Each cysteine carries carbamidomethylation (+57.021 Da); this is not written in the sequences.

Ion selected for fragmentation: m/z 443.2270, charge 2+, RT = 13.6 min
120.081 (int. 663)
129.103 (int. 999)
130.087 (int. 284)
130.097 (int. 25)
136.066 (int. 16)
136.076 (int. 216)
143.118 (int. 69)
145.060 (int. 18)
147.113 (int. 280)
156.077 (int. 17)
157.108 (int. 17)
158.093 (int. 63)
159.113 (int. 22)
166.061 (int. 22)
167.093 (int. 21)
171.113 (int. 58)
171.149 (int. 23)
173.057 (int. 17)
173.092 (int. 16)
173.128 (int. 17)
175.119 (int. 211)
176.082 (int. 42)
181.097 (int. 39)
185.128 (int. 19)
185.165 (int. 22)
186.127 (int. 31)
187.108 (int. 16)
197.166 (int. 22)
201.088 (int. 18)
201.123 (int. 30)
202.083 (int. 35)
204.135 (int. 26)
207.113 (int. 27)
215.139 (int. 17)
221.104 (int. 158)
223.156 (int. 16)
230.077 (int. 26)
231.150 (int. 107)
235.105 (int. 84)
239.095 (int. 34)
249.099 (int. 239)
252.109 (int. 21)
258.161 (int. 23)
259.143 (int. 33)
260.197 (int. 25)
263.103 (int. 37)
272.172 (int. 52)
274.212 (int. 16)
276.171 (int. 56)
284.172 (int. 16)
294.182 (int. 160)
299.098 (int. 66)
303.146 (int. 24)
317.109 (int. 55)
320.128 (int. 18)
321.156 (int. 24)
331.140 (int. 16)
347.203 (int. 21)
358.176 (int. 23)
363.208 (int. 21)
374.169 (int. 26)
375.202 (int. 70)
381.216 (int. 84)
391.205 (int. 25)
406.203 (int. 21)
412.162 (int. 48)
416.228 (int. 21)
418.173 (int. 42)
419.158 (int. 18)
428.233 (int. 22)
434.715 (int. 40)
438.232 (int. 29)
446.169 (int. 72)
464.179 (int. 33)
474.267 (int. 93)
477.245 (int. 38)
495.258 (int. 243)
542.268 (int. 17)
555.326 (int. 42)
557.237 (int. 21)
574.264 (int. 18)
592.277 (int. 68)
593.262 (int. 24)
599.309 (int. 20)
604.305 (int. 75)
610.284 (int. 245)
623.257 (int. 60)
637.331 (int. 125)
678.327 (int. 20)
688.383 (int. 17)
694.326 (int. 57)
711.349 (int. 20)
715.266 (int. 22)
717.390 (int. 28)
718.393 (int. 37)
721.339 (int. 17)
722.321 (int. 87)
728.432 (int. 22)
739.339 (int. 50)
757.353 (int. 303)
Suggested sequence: KFDSNFK, moderate
Peak labels: 129.10 y1-H2O; 120.08 immonium F; 757.35 y6; 130.09 y1-NH3; 147.11 y1; 610.28 y5; 495.26 y4; 294.18 y2; 722.32 b6-NH3; 592.28 b5; 299.10 int(DSN-H2O); 276.17 b2; 317.11 int(DSN); 739.34 b6; 434.72 prec-NH3 2+; 477.25 y4-H2O; 259.14 b2-NH3; 464.18 int(FDSN); 374.17 b3-NH3; 593.26 y5-NH3; 258.16 b2-H2O; 711.35 a6; 574.26 b5-H2O

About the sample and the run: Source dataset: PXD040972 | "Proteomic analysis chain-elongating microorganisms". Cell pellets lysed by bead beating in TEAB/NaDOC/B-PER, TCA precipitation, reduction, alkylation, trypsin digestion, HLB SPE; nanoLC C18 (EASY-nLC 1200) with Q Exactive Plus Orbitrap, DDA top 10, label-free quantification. Conditions of this sample: organism: Clostridium kluyveri-dominated enrichment culture; material: cell pellet; medium: mineral medium. For digestion, trypsin was used. Fragmentation: HCD.